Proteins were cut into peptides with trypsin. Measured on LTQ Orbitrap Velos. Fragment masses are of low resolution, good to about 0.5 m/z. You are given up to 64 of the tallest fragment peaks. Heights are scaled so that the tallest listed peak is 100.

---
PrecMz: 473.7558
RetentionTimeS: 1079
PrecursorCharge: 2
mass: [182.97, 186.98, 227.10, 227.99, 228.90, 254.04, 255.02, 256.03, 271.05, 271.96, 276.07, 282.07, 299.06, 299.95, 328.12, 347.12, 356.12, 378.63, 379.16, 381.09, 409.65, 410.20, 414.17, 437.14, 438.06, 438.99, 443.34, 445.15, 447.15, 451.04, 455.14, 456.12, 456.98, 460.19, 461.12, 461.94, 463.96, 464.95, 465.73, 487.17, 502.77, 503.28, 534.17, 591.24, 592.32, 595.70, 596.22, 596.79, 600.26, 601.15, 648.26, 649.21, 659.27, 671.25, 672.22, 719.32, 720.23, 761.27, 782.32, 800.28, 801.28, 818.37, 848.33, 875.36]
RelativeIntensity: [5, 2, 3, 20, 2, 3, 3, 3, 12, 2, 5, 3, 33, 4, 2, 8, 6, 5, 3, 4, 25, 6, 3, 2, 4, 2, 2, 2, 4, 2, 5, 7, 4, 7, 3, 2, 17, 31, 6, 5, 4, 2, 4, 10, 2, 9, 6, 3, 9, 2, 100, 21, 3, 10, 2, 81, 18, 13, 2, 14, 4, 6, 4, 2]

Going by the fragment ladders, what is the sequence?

The precursor, m/z 473.7558 with charge state 2+, has neutral mass 945.497 Da.

Take water plus a proton (19.018) as the start and read the y series from the C-terminus:
y2 276.07: +257.05 = a gap (could be A + W, or E + K/Q, or R + T, in either order)
y3 347.12: +71.05 = A
y4 460.19: +113.07 = L/I
y5 591.24: +131.05 = M
y6 648.26: +57.02 = G
y7 719.32: +71.06 = A
y8 818.37: +99.05 = V
y9 875.36: +56.99 = G
MH+ exceeds the last y ion by 71.14, corresponding to A

b ladder, read from the N-terminal end, beginning with a proton (1.007):
b(n) 227.99: +226.98 = a gap (could be A + R, or K/Q + V, or L/I + N, in either order)
b(n) 299.06: +71.07 = A
b(n) 356.12: +57.06 = G
b(n) 487.17: +131.05 = M
b(n) 600.26: +113.09 = L/I
b(n) 671.25: +70.99 = A
b(n) 800.28: +129.03 = E
Step from the final b ion to the whole peptide (MH+ - H2O): 128.21 = K/Q

Spectrum assigned to AGVAGMIAEK (calc. 945.495 Da). Caveat: nothing in these steps tells L from I or K from Q.

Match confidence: confident, 99%
Ion assignments: b3 (227.99), a4 (271.05), y2 (276.07), b4 (299.06), a5 (328.12), y3 (347.12), b5 (356.12), y8^2 (409.65), y4 (460.19), parent-18^2 (464.95), b6 (487.17), y5 (591.24), y5 M+1 (592.32), b7 (600.26), b7 M+1 (601.15), y6 (648.26), y6 M+1 (649.21), b8 (671.25), b8 M+1 (672.22), y7 (719.32), y7 M+1 (720.23), b9-18 (782.32), b9 (800.28), y8 (818.37), y9 (875.36)